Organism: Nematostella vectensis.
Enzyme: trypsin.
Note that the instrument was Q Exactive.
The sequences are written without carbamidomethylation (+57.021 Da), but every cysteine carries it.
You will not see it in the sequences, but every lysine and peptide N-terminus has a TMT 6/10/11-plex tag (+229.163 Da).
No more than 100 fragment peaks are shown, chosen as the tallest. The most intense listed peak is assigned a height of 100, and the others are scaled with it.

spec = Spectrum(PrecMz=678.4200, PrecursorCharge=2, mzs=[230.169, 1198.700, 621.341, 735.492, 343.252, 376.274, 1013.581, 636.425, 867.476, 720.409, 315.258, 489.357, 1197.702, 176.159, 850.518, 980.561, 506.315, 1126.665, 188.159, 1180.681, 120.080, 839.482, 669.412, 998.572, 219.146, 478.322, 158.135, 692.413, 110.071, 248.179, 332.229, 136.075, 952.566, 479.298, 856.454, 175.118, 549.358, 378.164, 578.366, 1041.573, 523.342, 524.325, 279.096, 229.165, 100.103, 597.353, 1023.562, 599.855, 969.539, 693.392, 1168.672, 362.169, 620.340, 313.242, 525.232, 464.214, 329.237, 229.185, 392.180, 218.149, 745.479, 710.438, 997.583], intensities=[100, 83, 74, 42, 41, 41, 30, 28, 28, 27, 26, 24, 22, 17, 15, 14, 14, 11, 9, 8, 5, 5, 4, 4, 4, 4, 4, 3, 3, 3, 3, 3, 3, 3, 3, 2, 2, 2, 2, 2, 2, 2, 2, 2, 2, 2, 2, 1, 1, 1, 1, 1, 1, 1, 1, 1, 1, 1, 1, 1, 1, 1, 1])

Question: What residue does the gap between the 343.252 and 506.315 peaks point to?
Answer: The match is tyrosine (Y): gap 163.063, residue mass 163.063.

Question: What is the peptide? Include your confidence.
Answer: LYDVFLK - 99%

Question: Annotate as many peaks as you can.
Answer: y1 = 376.274; y2 = 489.357; y3 = 636.425; y4 = 735.492; y5 = 850.518; y6 = 1013.581; b1 = 343.252; b2 = 506.315; b3 = 621.341; b4 = 720.409; b5 = 867.476; b6 = 980.561; a1 = 315.258; a2 = 478.322; a4 = 692.413; a5 = 839.482; a6 = 952.566; parent-H2O++ = 669.412; int(YD) = 279.096; int(DVF) = 362.169; int(YDV) = 378.164; int(YDVF) = 525.232; imm F = 120.080; imm Y = 136.075; cleaved tag = 230.169

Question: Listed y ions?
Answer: y1, y2, y3, y4, y5 and y6.

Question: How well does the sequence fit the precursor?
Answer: Calculated m/z 678.4206 implies an error of -0.9 ppm.

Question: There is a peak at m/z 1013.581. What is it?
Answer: Ion: y6. m/z: 1013.581. Corresponds to the last 6 residues (YDVFLK), charge 1+.

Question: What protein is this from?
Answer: Succinate--CoA ligase [GDP-forming] subunit beta, mitochondrial (NEMVEDRAFT_v1g163681, A7RX31), residues 232 to 238.